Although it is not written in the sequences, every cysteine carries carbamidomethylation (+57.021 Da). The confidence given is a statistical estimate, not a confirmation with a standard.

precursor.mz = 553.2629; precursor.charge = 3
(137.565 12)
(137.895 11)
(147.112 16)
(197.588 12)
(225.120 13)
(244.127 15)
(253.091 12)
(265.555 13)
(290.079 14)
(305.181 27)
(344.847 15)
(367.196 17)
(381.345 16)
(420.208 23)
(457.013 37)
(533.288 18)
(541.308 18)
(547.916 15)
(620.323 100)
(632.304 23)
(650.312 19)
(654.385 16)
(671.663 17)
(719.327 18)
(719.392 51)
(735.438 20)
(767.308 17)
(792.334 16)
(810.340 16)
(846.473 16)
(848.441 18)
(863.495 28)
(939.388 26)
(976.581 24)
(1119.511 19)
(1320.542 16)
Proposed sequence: KGDTFTCEVSIDGTK
Reliability: 0.99
Chemical formula: C69H112N18O27S | Share of listed intensity explained: 48% | Backbone bonds with an ion: 8 of 14 | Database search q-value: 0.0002 | Precursor neutral mass: 1656.767 Da | Order taken from the database: K1-T6, G13-T14
Explained peaks: y1 at 147.112, y3 at 305.181, y4 at 420.208, y5 at 533.288, y6 at 620.323, y7 at 719.392, y8 at 848.441, b6 at 650.312, b7 at 810.340, b8 at 939.388, b6-H2O at 632.304, b7-H2O at 792.334, int. CE at 290.079
Probably mixed in: KLQLVGVGYK (2+), giving y3 at 367.196, y7 at 735.438, y8 at 863.495, y9 at 976.581

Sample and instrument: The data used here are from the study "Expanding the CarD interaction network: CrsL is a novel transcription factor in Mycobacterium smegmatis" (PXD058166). Sample from Mycolicibacterium smegmatis. Recorded for this sample: material: cells; genotype: wild type (untagged); time: stationary phase (24 h); medium: Middlebrook 7H9 with 0.2% glycerol and 0.05% Tween 80; extract: anti-FLAG immunoprecipitation eluate. Proteolysis: trypsin. The instrument was Orbitrap Fusion Lumos, and the fragmentation method was HCD.